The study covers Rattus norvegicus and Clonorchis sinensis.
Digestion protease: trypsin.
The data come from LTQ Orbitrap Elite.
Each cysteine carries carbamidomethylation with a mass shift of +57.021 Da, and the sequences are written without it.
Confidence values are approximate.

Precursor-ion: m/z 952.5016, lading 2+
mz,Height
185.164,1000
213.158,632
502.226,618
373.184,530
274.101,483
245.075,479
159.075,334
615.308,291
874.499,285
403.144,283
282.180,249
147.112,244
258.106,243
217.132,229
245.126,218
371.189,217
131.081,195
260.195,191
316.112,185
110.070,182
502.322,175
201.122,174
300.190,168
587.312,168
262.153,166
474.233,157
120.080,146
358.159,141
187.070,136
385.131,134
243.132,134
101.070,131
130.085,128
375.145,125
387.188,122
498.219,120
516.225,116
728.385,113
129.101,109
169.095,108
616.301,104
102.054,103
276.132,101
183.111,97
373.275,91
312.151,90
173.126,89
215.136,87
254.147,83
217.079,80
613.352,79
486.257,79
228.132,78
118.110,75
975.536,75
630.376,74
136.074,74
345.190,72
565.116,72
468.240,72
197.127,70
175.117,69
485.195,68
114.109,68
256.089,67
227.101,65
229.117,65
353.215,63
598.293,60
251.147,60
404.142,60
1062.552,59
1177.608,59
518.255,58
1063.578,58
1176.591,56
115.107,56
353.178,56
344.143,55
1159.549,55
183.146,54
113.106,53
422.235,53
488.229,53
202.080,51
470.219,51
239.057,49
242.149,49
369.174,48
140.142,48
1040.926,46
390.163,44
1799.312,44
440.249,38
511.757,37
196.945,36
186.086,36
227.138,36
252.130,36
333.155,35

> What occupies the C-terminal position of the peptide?
K (lysine).

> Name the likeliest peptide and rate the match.
VLSADEINSTPFQELLK
How sure: 99%
Competing matches: none in contention

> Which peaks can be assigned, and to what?
147.112 (y1+), 260.195 (y2+), 373.275 (y3+), 502.322 (y4+), 630.376 (y5+), 874.499 (y7+), 975.536 (y8+), 213.158 (b2+), 300.190 (b3+), 486.257 (b5+), 615.308 (b6+), 728.385 (b7+), 129.101 (y1-H2O+), 130.085 (y1-NH3+), 613.352 (y5-NH3+), 282.180 (b3-H2O+), 353.215 (b4-H2O+), 468.240 (b5-H2O+), 185.164 (a2+), 256.089 (int. SAD-H2O), 274.101 (int. SAD), 316.112 (int. ADE), 353.178 (int. QEL-H2O), 358.159 (int. DEI), 371.189 (int. QEL), 373.184 (int. PFQ), 387.188 (int. LSAD), 403.144 (int. SADE), 474.233 (int. TPFQ), 502.226 (int. PFQE), 518.255 (int. FQEL), 101.070 (immonium Q), 102.054 (immonium E), 120.080 (immonium F)

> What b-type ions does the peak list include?
b2, b3, b5, b6 and b7.

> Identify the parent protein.
Putative cys1 protein (CLF_106687, G7YFI6, Clonorchis sinensis), residues 718 to 734; the same sequence is also encoded elsewhere (other genes: 1).

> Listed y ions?
y1, y2, y3, y4, y5, y7 and y8.